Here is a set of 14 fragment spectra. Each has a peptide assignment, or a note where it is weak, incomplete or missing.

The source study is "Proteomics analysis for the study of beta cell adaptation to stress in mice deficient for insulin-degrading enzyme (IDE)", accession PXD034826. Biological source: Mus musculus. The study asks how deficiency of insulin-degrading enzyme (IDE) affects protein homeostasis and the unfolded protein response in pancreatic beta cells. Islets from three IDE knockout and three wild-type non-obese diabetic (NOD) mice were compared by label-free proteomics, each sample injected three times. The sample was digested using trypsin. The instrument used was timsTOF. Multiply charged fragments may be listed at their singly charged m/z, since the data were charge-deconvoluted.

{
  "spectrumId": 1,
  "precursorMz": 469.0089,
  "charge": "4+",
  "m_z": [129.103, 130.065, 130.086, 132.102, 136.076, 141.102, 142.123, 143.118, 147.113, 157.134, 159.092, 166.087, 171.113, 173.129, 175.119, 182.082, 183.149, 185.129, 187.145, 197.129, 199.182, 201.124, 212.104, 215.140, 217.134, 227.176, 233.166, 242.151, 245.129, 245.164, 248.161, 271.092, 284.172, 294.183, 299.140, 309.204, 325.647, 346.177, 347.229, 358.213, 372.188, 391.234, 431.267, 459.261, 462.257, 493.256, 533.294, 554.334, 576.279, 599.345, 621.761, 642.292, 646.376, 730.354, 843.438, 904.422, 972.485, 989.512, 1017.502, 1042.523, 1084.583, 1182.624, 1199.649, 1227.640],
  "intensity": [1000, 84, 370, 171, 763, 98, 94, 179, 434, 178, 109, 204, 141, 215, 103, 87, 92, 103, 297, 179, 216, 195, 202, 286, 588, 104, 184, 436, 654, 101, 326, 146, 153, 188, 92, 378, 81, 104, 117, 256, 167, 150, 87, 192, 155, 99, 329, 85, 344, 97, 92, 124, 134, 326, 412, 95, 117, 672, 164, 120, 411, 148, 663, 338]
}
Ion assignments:
- y1, 147.113
- y2, 248.161
- y3, 347.229
- y4, 462.257
- y5, 533.294
- y6, 646.376
- b9, 904.422
- b10, 1017.502
- b12, 1227.640
- y1-H2O, 129.103
- y1-NH3, 130.086
- a10, 989.512
- a12, 1199.649
Ranked matches:
  KEGGLGPLNIPLLADVTK, carrying a calcium ion in place of two protons (+37.947 Da) at an undetermined site 0.40
  something unlisted 0.60

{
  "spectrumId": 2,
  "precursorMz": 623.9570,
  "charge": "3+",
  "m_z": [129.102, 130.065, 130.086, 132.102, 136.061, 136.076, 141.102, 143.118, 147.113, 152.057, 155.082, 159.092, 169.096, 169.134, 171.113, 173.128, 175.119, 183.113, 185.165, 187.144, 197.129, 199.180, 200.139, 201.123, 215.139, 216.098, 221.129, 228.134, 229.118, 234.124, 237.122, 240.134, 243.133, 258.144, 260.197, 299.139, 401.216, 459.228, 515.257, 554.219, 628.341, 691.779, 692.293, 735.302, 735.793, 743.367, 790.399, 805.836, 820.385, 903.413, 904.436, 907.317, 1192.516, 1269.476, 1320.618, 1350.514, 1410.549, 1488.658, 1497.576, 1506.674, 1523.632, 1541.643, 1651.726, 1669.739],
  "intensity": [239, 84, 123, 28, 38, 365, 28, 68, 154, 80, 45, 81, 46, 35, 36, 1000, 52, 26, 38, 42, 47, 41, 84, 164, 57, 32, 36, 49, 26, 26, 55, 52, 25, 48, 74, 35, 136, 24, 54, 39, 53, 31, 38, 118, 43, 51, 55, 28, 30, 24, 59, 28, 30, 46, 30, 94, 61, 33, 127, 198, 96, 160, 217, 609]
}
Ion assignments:
- y1, 147.113
- y2, 260.197
- y3 2+, 187.144
- y9, 1192.516
- y10, 1320.618
- y12, 1506.674
- y13, 1669.739
- b2, 201.123
- b11, 1350.514
- b12, 1497.576
- b13 2+, 805.836
- y1-H2O, 129.102
- y1-NH3, 130.086
- y12-H2O, 1488.658
- y13-H2O, 1651.726
- b2-H2O, 183.113
- a2, 173.128
- int. EK-H2O, 240.134
- int. EK, 258.144
- imm Y, 136.076
Ranked matches:
  SIYGEKFEDENFILK and a calcium ion in place of two protons (+37.947 Da), position not fixed by the fragments 0.90

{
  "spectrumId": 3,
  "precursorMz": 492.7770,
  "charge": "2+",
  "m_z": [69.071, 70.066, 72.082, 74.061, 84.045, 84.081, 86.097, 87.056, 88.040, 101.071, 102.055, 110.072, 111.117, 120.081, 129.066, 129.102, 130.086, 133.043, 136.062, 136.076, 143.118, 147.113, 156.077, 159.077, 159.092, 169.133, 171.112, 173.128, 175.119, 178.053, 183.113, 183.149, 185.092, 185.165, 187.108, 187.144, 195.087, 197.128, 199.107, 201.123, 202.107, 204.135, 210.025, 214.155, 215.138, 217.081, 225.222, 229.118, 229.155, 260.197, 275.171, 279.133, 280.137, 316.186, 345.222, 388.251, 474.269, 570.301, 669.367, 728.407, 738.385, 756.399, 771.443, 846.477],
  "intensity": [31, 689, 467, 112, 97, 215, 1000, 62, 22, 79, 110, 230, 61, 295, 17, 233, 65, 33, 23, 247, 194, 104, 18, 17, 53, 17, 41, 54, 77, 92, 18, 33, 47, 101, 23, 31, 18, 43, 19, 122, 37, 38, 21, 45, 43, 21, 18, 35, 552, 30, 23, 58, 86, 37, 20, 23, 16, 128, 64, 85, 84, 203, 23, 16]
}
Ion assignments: none
Ranked matches: unidentified

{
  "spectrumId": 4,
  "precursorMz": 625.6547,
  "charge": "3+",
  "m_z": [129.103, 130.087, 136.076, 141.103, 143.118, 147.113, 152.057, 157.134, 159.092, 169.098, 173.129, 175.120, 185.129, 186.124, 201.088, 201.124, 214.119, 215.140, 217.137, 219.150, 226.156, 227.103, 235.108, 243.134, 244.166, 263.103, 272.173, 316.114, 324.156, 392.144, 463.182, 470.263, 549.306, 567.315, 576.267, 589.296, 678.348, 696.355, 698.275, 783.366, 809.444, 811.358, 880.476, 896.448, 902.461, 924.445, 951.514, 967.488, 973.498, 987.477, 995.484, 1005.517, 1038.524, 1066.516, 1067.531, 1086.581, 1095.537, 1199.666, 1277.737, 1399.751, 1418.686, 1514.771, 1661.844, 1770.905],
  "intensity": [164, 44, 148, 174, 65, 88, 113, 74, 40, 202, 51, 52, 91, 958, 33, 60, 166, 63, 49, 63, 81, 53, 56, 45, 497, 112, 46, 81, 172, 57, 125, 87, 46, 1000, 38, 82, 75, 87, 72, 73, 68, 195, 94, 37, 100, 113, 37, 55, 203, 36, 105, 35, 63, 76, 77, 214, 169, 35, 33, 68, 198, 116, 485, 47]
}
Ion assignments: none
Ranked matches: no confident match

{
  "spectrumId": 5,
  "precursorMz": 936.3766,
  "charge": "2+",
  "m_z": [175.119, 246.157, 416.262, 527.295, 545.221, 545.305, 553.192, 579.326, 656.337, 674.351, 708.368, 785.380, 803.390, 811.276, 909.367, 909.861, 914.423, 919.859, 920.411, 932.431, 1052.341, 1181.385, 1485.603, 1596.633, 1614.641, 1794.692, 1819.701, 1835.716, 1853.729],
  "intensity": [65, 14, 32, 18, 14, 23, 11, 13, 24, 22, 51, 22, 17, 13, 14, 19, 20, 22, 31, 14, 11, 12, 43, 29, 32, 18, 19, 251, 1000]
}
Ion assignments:
- y1, 175.119
- y2, 246.157
- y4, 416.262
- y5, 545.305
- y6, 674.351
- y7, 803.390
- y8, 932.431
- y12, 1485.603
- y13, 1614.641
- b6, 811.276
- y5-H2O, 527.295
- y6-H2O, 656.337
- y7-H2O, 785.380
- y8-H2O, 914.423
- y13-H2O, 1596.633
- b8-NH3, 1052.341
- b9-NH3, 1181.385
Ranked matches:
  QEEKEEEEEEEAVAR plus a calcium ion in place of two protons (+37.947 Da), site not determined 0.90

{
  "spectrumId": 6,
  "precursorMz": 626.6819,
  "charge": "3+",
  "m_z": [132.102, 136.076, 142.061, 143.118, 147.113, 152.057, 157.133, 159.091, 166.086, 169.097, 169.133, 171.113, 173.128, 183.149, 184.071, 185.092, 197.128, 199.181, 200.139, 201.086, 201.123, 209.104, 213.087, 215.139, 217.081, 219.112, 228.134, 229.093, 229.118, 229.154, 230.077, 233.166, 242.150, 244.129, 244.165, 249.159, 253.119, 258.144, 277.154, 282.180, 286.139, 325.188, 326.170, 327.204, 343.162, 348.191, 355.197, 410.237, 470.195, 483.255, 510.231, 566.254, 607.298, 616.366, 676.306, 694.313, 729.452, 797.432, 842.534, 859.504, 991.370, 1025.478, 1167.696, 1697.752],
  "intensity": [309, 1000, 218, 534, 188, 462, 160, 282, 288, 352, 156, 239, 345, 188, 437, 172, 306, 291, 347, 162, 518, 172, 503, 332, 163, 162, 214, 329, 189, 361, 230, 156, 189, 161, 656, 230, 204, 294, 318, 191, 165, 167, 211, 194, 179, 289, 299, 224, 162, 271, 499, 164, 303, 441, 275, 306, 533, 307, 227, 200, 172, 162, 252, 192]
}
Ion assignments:
- y1, 147.113
- y2, 244.165
- y6, 616.366
- y7, 729.452
- y8, 842.534
- y11, 1167.696
- b2, 229.093
- b5, 470.195
- b6-NH3, 566.254
- b7-NH3, 694.313
Ranked matches:
  (+57.02)-GNPSGIQPDLLISLTAPK 0.35
  something unlisted 0.65

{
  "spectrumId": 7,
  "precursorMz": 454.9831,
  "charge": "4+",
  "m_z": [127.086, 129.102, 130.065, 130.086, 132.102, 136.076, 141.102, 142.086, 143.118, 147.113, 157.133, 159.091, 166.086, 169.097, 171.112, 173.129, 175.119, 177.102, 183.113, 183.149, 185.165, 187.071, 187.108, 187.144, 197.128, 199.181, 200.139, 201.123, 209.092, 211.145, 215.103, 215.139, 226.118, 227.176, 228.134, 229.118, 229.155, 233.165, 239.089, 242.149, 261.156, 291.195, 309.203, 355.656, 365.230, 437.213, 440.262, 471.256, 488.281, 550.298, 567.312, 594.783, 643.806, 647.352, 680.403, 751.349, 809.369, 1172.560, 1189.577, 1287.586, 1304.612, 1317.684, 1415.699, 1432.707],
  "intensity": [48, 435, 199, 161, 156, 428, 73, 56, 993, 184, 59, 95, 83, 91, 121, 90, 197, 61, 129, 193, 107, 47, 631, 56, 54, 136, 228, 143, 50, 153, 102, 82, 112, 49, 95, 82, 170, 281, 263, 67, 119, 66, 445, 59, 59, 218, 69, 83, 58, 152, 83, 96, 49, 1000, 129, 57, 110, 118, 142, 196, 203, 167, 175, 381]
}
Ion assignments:
- y1, 147.113
- y2, 261.156
- y4, 488.281
- y11, 1317.684
- y12, 1432.707
- b2, 171.112
- y1-H2O, 129.102
- y1-NH3, 130.086
- y4-NH3, 471.256
- a2, 143.118
Ranked matches:
  GLDVDSLVIEHIQVNK plus a calcium ion in place of two protons (+37.947 Da), site not determined 0.40
  something unlisted 0.60

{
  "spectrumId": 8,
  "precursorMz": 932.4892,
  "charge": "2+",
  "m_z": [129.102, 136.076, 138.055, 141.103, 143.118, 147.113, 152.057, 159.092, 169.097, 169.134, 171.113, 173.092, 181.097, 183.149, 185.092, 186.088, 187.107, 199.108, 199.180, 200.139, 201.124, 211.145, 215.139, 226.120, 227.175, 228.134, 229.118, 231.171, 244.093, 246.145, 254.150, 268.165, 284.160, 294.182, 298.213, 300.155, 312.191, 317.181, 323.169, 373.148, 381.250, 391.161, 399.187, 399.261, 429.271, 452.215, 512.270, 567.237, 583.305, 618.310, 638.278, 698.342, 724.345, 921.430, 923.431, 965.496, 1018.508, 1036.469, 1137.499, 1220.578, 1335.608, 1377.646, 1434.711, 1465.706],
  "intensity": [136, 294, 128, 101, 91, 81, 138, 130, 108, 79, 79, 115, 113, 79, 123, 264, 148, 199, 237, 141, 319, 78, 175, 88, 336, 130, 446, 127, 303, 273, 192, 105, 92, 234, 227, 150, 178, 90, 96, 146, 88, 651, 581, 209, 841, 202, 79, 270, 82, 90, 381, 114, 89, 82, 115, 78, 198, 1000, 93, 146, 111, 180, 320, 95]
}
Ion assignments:
- y2, 246.145
- y3, 317.181
- y14, 1465.706
- b2, 227.175
- b3, 298.213
- b4, 399.261
- b9, 965.496
- b14, 1434.711
- y2-H2O, 228.134
- y2-NH3, 229.118
- y3-NH3, 300.155
- b4-H2O, 381.250
- a2, 199.180
- int. PSV, 284.160
- int. PPQ, 323.169
- int. PSVD, 399.187
- int. PPQE, 452.215
- int. PSVDI, 512.270
- int. PPQED, 567.237
- int. PSVDIA, 583.305
- int. PPQEDA, 638.278
Ranked matches:
  ILATPPQEDAPSVDIANI 0.90

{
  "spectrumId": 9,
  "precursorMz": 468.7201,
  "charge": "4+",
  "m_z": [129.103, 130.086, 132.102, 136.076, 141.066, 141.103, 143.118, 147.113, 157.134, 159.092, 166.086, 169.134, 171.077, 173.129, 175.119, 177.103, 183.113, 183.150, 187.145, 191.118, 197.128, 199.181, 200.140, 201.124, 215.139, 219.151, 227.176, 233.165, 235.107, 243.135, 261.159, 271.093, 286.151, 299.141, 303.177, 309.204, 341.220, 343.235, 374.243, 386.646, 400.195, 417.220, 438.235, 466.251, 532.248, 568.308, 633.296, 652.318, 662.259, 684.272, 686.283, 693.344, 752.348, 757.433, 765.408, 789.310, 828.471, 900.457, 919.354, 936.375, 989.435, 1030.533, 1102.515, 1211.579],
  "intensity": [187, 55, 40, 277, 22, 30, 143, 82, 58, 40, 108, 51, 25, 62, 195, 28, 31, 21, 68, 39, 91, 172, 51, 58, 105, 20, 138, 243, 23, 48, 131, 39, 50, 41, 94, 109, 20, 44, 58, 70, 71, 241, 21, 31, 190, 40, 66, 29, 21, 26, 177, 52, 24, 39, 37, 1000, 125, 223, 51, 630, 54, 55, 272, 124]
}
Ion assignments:
- y1, 175.119
- y2, 303.177
- y3, 417.220
- y4, 532.248
- y5, 633.296
- b2, 227.176
- b3, 374.243
- b7, 900.457
- b9, 1102.515
- y2-NH3, 286.151
- y3-NH3, 400.195
- y6-H2O, 752.348
- y11-H2O 2+, 684.272
- a2, 199.181
Ranked matches:
  ILFIFIDSDHTDNQR with a calcium ion in place of two protons (+37.947 Da) (unlocalised) 0.90

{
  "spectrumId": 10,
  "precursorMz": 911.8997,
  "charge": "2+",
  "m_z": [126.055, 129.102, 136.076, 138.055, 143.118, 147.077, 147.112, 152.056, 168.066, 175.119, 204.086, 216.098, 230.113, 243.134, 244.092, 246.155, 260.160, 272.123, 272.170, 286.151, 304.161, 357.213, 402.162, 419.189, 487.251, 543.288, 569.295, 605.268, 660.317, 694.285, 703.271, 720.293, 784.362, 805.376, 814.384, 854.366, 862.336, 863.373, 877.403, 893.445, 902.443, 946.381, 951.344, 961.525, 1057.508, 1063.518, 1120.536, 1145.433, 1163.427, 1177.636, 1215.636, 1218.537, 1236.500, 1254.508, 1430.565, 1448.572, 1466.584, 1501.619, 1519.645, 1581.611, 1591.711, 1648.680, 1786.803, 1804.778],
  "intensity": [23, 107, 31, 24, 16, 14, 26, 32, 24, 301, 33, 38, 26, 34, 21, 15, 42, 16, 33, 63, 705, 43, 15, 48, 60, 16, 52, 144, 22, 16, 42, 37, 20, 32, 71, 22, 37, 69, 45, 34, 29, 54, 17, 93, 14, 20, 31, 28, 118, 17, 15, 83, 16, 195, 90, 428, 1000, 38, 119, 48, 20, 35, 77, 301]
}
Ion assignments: none
Ranked matches: not identified

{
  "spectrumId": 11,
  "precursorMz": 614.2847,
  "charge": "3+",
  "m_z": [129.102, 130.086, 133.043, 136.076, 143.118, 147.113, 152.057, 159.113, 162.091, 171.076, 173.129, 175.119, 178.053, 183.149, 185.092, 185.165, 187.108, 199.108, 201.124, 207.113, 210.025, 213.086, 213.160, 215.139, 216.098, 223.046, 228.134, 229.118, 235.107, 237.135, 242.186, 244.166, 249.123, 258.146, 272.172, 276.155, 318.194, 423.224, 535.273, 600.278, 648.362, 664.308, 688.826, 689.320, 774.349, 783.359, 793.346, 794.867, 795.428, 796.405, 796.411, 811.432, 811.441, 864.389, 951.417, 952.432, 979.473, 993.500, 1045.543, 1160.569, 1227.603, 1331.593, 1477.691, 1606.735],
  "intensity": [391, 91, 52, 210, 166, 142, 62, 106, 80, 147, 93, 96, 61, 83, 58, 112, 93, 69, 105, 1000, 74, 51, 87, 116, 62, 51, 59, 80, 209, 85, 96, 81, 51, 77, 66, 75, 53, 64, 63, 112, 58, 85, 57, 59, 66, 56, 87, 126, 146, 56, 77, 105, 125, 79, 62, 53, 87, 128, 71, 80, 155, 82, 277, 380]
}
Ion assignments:
- y1, 147.113
- y2, 276.155
- y3, 423.224
- y5, 689.320
- y8, 1045.543
- y9, 1160.569
- y11 2+, 688.826
- y12, 1477.691
- y13, 1606.735
- b2, 235.107
- y1-H2O, 129.102
- y1-NH3, 130.086
- y2-H2O, 258.146
- y13-H2O 2+, 794.867
- b13-H2O 2+, 774.349
- a2, 207.113
Ranked matches:
  SFETTDDSLREHFEK 0.99

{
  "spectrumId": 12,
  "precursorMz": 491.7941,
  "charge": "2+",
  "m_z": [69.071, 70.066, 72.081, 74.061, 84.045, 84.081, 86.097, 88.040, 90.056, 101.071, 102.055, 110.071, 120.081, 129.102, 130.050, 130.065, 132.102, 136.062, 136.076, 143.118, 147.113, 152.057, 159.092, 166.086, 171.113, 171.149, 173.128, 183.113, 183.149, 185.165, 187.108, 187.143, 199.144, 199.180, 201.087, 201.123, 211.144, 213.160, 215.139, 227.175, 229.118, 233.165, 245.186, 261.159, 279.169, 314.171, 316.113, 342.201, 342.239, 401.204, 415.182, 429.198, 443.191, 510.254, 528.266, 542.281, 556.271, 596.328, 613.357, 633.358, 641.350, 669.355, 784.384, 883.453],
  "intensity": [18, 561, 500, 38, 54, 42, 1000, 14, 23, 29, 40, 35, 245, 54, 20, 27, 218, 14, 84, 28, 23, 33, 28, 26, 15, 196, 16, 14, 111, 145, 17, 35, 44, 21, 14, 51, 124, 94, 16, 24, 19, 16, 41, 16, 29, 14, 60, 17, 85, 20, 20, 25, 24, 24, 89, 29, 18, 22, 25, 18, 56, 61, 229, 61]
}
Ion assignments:
- y1, 132.102
- y2, 245.186
- y3, 342.239
- b2, 213.160
- b5, 528.266
- b6, 641.350
- y2-H2O, 227.175
- b5-H2O, 510.254
- a2, 185.165
- a6, 613.357
- int. VA-CO, 143.118
- int. VA, 171.113
- int. IP-CO, 183.149
- int. AE, 201.087
- int. DI-CO, 201.123
- int. IP, 211.144
- int. DI, 229.118
- int. AED, 316.113
- int. VAED, 415.182
- int. AEDI, 429.198
- imm P, 70.066
- imm V, 72.081
- imm E-H2O, 84.045
- imm L/I, 86.097
- imm D, 88.040
- imm E, 102.055
Ranked matches:
  LVAEDIPLL 0.65
  something unlisted 0.35

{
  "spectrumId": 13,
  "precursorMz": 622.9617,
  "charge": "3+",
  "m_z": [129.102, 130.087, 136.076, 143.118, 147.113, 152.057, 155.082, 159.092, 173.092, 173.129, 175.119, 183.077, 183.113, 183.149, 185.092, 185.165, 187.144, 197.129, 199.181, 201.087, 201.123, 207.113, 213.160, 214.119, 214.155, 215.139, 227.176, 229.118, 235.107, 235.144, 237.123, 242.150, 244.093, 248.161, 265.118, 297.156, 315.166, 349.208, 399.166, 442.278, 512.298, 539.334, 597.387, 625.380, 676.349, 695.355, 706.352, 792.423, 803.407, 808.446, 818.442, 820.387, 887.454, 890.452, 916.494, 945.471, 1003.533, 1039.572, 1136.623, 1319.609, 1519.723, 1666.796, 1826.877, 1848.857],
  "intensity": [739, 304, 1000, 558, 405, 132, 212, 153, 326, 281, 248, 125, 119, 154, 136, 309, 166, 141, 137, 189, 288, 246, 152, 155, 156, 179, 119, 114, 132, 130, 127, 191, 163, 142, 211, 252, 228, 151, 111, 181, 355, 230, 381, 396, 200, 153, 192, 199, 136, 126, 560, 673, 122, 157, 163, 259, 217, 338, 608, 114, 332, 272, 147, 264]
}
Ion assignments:
- y1, 147.113
- y2, 248.161
- y3, 349.208
- y12, 1319.609
- y14, 1519.723
- y15, 1666.796
- b2, 201.087
- y1-H2O, 129.102
- y1-NH3, 130.087
- b2-H2O, 183.077
- a2, 173.092
Ranked matches:
  EAFSLFDKDGDGTITTK + a sodium ion in place of a proton (+21.982 Da) (site open) 0.40
  something unlisted 0.60

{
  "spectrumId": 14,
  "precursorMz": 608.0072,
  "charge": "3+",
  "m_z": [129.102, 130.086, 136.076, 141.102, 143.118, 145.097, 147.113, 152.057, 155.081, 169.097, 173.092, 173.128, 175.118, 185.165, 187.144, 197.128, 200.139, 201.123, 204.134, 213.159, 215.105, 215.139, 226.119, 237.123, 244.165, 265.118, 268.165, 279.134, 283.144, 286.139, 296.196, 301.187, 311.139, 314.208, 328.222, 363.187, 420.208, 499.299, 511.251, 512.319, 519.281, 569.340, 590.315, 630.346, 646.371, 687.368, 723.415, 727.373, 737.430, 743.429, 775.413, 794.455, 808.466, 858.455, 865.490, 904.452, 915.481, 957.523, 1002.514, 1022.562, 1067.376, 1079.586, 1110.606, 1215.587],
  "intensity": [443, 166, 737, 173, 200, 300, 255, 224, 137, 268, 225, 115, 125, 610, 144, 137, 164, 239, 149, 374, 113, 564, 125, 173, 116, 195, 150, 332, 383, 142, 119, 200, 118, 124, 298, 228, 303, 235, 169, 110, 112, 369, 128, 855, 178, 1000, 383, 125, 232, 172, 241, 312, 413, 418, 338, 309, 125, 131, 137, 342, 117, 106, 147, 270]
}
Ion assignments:
- y1, 147.113
- y3, 363.187
- y6, 630.346
- y7, 743.429
- y8, 858.455
- y9, 957.523
- b5, 569.340
- b7, 723.415
- b8, 794.455
- b9, 865.490
- b11, 1079.586
- y1-H2O, 129.102
- y1-NH3, 130.086
- y3-H2O 2+, 173.092
- b2-NH3, 226.119
- int. LPG, 268.165
- int. AVD, 286.139
- int. PGAAVD, 511.251
Ranked matches:
  (+57.02)-KGVNLPGAAVDLPAVSEK 0.60
  K(+57.02)GVNLPGAAVDLPAVSEK 0.10
  something unlisted 0.30